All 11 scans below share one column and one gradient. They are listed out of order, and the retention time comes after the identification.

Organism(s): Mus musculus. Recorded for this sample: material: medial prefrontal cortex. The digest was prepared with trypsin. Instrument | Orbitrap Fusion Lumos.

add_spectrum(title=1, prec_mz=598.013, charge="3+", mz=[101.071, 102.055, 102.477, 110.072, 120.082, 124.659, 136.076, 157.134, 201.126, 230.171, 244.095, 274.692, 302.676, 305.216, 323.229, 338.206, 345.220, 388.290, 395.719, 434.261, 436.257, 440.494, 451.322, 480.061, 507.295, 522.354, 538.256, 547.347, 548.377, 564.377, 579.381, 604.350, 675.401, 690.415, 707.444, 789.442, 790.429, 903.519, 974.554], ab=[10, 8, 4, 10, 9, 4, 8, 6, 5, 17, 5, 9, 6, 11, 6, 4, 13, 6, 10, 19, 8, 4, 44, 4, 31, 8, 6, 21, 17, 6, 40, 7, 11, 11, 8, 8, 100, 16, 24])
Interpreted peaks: 451.32 -> y1 +K[+304.2071], 548.38 -> y2 +P, 274.69 -> y2(2+), 436.26 -> b1 +[+304.2071]-M, 507.30 -> b2 +A, 604.35 -> b3 +P, 538.26 -> int(PPIDD), 305.22 -> cleaved tag
Call: [+304.2071]-MAPPIDDLSPK[+304.2071] (99%)
Probably mixed in: [+304.2071]-ELQDLALQGAK[+304.2071], charge 3, m/z 598.70; its peaks: 547.35 -> b2, 579.38 -> y3, 675.40 -> b3, 707.44 -> y4, 790.43 -> b4, 903.52 -> b5, 974.55 -> b6
tR = 41.7 min

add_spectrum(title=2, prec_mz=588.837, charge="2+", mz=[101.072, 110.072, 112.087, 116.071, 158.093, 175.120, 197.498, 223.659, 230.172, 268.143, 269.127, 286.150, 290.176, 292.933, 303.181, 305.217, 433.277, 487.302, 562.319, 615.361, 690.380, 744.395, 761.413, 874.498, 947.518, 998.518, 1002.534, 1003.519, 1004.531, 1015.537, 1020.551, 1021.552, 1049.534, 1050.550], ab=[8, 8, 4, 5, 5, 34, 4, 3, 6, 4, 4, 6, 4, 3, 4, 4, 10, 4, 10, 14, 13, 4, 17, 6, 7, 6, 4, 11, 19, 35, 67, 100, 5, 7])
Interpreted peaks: 175.12 -> y1 +R, 303.18 -> y2 +Q, 487.30 -> y4 +AL, 615.36 -> y5 +Q, 744.40 -> y6 +E, 433.28 -> b1 +[+304.2071]-Q, 562.32 -> b2 +E, 690.38 -> b3 +Q, 761.41 -> b4 +A, 874.50 -> b5 +L, 158.09 -> y1-NH3, 286.15 -> y2-NH3, 101.07 -> imm. Q, 112.09 -> imm. R-NH3, 305.22 -> cleaved tag
Call: [+304.2071]-QEQALQR (99%)
tR = 20.5 min

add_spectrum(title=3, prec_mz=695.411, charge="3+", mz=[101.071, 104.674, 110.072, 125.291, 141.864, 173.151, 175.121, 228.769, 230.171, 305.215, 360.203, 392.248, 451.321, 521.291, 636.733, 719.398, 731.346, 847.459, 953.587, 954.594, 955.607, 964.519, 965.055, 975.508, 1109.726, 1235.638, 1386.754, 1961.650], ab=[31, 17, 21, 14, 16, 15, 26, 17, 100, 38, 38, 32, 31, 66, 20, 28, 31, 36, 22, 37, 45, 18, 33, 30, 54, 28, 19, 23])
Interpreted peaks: 451.32 -> y1 +K[+304.2071], 1109.73 -> y4 +PEK[+304.2071], 392.25 -> b1 +[+304.2071]-S, 521.29 -> b2 +E, 719.40 -> b4 +PT, 847.46 -> b5 +Q, 975.51 -> b6 +Q, 101.07 -> imm. Q, 305.22 -> cleaved tag
Call: [+304.2071]-SEPTQQPEK[+304.2071]K[+304.2071] (99%)
tR = 21.3 min

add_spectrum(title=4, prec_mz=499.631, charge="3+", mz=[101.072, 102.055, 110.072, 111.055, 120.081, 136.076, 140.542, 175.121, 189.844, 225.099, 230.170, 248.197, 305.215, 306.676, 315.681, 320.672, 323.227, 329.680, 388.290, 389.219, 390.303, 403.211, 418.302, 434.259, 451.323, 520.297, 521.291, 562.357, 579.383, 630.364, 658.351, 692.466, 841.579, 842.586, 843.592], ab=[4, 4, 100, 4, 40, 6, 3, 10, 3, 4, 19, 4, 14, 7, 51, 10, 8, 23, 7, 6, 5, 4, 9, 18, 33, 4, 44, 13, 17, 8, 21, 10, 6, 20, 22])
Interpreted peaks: 451.32 -> y1 +K[+304.2071], 579.38 -> y2 +Q, 692.47 -> y3 +L, 434.26 -> b1 +[+304.2071]-E, 521.29 -> b2 +S, 658.35 -> b3 +H, 329.68 -> b3(2+), 403.21 -> b4(2+) +F, 562.36 -> y2-NH3, 320.67 -> b3-H2O(2+), 225.10 -> int(SH), 389.22 -> int(FLQ), 101.07 -> imm. Q, 102.06 -> imm. E, 110.07 -> imm. H, 120.08 -> imm. F, 305.22 -> cleaved tag
Call: [+304.2071]-ESHFLQK[+304.2071] (99%)
tR = 27.6 min

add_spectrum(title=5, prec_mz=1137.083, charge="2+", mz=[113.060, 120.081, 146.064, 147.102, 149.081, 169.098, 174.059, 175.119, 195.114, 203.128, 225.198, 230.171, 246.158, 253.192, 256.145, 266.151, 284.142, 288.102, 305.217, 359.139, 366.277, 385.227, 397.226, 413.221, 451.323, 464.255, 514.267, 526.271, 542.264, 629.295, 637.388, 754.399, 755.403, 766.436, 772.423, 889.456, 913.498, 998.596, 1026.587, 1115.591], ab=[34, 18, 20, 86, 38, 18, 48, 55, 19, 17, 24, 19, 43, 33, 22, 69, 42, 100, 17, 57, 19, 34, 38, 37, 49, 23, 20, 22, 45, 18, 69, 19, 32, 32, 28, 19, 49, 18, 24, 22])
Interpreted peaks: 451.32 -> y1 +K[+304.2071], 637.39 -> y3 +GE, 766.44 -> y4 +E, 913.50 -> y5 +F, 1026.59 -> y6 +L, 174.06 -> b1 +[+42.0106]-M, 288.10 -> b2 +N, 359.14 -> b3 +A, 146.06 -> a1, 266.15 -> int(APP), 413.22 -> int(PPAF), 542.26 -> int(PPAFE), 629.30 -> int(PPAFES), 120.08 -> imm. F, 305.22 -> cleaved tag
Call: [+42.0106]-MNAPPAFESFLLFEGEK[+304.2071] (99%)
tR = 61.4 min

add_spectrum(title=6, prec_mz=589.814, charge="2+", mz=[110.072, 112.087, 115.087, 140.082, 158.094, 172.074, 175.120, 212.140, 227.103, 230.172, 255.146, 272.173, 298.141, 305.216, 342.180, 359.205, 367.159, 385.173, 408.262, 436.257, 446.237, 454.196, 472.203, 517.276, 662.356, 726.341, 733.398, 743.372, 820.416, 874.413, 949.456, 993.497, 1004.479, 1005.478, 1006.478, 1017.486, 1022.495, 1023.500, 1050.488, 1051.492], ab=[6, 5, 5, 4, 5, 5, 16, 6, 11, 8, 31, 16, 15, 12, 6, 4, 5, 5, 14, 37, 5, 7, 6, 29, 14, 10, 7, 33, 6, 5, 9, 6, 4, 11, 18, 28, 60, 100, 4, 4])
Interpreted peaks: 175.12 -> y1 +R, 272.17 -> y2 +P, 359.21 -> y3 +S, 446.24 -> y4 +S, 517.28 -> y5 +A, 743.37 -> y7 +PE, 436.26 -> b1 +[+304.2071]-M, 662.36 -> b3 +PE, 733.40 -> b4 +A, 820.42 -> b5 +S, 158.09 -> y1-NH3, 255.15 -> y2-NH3, 342.18 -> y3-NH3, 726.34 -> y7-NH3, 408.26 -> a1, 227.10 -> int(PE), 298.14 -> int(PEA), 385.17 -> int(PEAS), 472.20 -> int(PEASS), 112.09 -> imm. R-NH3, 305.22 -> cleaved tag
Call: [+304.2071]-MPEASSPR (99%)
tR = 23.0 min

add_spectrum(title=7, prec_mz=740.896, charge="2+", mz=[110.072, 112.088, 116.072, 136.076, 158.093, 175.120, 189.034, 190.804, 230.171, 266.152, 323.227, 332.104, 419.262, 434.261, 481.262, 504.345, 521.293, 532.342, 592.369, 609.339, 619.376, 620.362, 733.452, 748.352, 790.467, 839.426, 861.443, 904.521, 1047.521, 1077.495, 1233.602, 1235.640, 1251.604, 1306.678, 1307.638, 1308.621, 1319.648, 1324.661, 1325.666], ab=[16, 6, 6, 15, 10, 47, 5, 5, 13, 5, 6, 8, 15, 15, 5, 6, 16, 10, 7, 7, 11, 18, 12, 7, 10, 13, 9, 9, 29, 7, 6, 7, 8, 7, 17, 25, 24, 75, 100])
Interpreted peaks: 175.12 -> y1 +R, 748.35 -> y6, 861.44 -> y7 +L, 1047.52 -> y9 +SV, 434.26 -> b1 +[+304.2071]-E, 521.29 -> b2 +S, 620.36 -> b3 +V, 733.45 -> b4 +L, 790.47 -> b5 +G, 904.52 -> b6 +N, 1306.68 -> b9 +C[+57.0215]LE, 158.09 -> y1-NH3, 592.37 -> a3, 332.10 -> int(GNC[+57.0215]), 112.09 -> imm. R-NH3
Call: [+304.2071]-ESVLGNC[+57.0215]LER (99%)
tR = 33.6 min

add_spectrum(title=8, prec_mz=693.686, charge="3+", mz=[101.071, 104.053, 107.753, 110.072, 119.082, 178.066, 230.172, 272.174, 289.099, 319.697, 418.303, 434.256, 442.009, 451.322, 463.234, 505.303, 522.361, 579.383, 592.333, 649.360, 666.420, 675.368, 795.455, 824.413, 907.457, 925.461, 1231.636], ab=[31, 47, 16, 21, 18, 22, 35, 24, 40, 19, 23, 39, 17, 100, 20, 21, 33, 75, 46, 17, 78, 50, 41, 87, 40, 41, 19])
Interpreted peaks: 451.32 -> y1 +K[+304.2071], 522.36 -> y2 +A, 579.38 -> y3 +G, 666.42 -> y4 +S, 795.46 -> y5 +E, 434.26 -> b1 +[+304.2071]-E, 505.30 -> b2 +A, 592.33 -> b3 +S, 824.41 -> b5 +TM, 925.46 -> b6 +T, 675.37 -> b4-H2O, 907.46 -> b6-H2O, 289.10 -> int(C[+57.0215]Q), 101.07 -> imm. Q, 104.05 -> imm. M
Call: [+304.2071]-EASTMTC[+57.0215]QAESGAK[+304.2071] (99%)
tR = 26.3 min

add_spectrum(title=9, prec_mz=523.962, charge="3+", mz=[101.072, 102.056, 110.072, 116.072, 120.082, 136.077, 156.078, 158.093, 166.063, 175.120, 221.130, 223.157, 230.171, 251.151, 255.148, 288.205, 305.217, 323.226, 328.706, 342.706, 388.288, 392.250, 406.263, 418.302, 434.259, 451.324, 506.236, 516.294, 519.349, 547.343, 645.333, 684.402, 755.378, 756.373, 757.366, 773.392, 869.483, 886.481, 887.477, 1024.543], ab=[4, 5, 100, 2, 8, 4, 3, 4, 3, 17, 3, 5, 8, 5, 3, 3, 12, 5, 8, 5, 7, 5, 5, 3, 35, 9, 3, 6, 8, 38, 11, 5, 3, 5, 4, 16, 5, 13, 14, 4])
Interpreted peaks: 175.12 -> y1 +R, 288.21 -> y2 +I, 516.29 -> y4 +NN, 645.33 -> y5 +E, 773.39 -> y6 +Q, 886.48 -> y7 +L, 434.26 -> b1 +[+304.2071]-E, 547.34 -> b2 +L, 684.40 -> b3 +H, 342.71 -> b3(2+), 158.09 -> y1-NH3, 755.38 -> y6-H2O, 756.37 -> y6-NH3, 406.26 -> a1, 519.35 -> a2, 223.16 -> int(LH-CO), 251.15 -> int(LH), 101.07 -> imm. Q, 102.06 -> imm. E, 110.07 -> imm. H, 305.22 -> cleaved tag, 887.48 -> y7 13C
Call: [+304.2071]-ELHLQENNIR (99%)
tR = 26.5 min

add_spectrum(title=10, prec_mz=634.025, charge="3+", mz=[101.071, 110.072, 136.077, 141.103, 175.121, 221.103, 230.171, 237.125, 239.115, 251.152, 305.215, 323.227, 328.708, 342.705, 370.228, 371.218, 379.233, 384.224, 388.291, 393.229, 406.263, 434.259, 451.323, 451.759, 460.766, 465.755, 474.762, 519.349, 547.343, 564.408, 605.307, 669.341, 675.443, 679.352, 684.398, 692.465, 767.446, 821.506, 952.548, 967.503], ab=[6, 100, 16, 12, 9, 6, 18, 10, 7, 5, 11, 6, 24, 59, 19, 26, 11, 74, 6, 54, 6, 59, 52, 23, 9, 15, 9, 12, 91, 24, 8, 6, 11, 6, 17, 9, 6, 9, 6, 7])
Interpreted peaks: 451.32 -> y1 +K[+304.2071], 564.41 -> y2 +L, 692.47 -> y3 +Q, 821.51 -> y4 +E, 952.55 -> y5 +M, 434.26 -> b1 +[+304.2071]-E, 547.34 -> b2 +I, 684.40 -> b3 +H, 342.71 -> b3(2+), 393.23 -> b4(2+) +T, 474.76 -> b5(2+) +Y, 675.44 -> y3-NH3, 767.45 -> b4-H2O, 384.22 -> b4-H2O(2+), 465.76 -> b5-H2O(2+), 406.26 -> a1, 519.35 -> a2, 221.10 -> int(HT-H2O), 239.12 -> int(HT), 251.15 -> int(IH), 101.07 -> imm. Q, 110.07 -> imm. H, 136.08 -> imm. Y, 305.22 -> cleaved tag
Call: [+304.2071]-EIHTYMEQLK[+304.2071] (99%)
tR = 37.5 min

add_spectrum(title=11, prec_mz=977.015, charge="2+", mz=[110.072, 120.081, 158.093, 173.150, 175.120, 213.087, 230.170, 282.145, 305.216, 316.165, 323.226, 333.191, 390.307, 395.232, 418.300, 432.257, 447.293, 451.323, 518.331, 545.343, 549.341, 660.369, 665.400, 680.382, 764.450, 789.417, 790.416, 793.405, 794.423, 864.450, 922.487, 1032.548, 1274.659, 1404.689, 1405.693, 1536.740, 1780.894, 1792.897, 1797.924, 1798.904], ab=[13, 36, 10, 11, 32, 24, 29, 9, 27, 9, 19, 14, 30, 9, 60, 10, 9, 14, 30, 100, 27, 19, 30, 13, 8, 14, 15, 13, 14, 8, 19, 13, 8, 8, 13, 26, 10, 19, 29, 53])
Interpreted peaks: 175.12 -> y1 +R, 333.19 -> y3 +SA, 432.26 -> y4 +V, 545.34 -> y5 +L, 660.37 -> y6 +D, 789.42 -> y7 +E, 1404.69 -> y12, 418.30 -> b1 +[+304.2071]-L, 549.34 -> b2 +M, 680.38 -> b3 +M, 794.42 -> b4 +N, 922.49 -> b5 +Q, 158.09 -> y1-NH3, 316.17 -> y3-NH3, 390.31 -> a1, 305.22 -> cleaved tag, 790.42 -> y7 13C, 1405.69 -> y12 13C
Call: [+304.2071]-LMMNQLEEDLVSAR (99%)
tR = 56.1 min